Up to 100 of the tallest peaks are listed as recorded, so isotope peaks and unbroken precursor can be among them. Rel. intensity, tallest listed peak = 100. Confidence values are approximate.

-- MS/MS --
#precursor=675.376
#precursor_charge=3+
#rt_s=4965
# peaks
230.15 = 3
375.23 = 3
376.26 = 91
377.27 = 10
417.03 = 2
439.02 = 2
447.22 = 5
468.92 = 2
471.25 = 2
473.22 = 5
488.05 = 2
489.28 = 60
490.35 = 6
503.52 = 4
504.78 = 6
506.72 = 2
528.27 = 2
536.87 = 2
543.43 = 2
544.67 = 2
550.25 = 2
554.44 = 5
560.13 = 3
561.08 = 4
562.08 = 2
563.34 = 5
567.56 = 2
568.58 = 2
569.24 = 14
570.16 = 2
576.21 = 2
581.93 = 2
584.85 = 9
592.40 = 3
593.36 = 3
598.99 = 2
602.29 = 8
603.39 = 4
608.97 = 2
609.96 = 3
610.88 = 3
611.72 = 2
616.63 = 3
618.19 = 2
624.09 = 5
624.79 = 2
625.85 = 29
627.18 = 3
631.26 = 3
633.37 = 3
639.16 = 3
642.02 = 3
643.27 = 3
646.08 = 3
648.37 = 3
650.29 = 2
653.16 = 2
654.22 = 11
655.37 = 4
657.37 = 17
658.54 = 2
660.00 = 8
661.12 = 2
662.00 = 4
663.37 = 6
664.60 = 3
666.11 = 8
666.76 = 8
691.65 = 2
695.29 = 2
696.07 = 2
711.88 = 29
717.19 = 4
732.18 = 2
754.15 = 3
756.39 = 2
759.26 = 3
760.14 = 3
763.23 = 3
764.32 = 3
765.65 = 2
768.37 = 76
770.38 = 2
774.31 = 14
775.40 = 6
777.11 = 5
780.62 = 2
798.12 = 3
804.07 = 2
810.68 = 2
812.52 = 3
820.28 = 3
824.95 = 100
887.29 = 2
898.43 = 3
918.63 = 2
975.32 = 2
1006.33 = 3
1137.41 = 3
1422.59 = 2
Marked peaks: 376.26 (y1 +K(+229.16)); 489.28 (y2 +I); 602.29 (y3 +L); 774.31 (y5 +GD); 631.26 (y9++); 666.76 (y10++ +A); 563.34 (b3 +(+229.16)-AYV); 763.23 (b5 +EA); 1006.33 (b7 +N(+0.98)Q); 1137.41 (b8 +M); 569.24 (b8++); 625.85 (b9++ +L); 654.22 (b10++ +G); 1422.59 (b11 +D); 711.88 (b11++); 768.37 (b12++ +L); 824.95 (b13++ +I); 377.27 (y1 isotope); 490.35 (y2 isotope); 775.40 (y5 isotope)
Interpretation: (+229.16)-AYVEAN(+0.98)QMLGDLIK(+229.16)
ID confidence: 55%
Not ruled out: (+229.16)-AYVEANQ(+0.98)MLGDLIK(+229.16), 40%
Protein: Pyruvate carboxylase, mitochondrial (PC, P11498)
Protein positions: 893-906
Observed mass: 2023.106 Da

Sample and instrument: Species of origin: Homo sapiens. Recorded for this sample: material: cells (streptavidin-enriched proximity-labeled proteins); genotype: doxycycline-inducible AT1R-APEX overexpression; extract: biotin-streptavidin enrichment; method: TMT multiplexed labeling, Orbitrap. Digestion protease: trypsin. Fragmentation method: CID. Expect fragment mass errors of up to 0.5 m/z.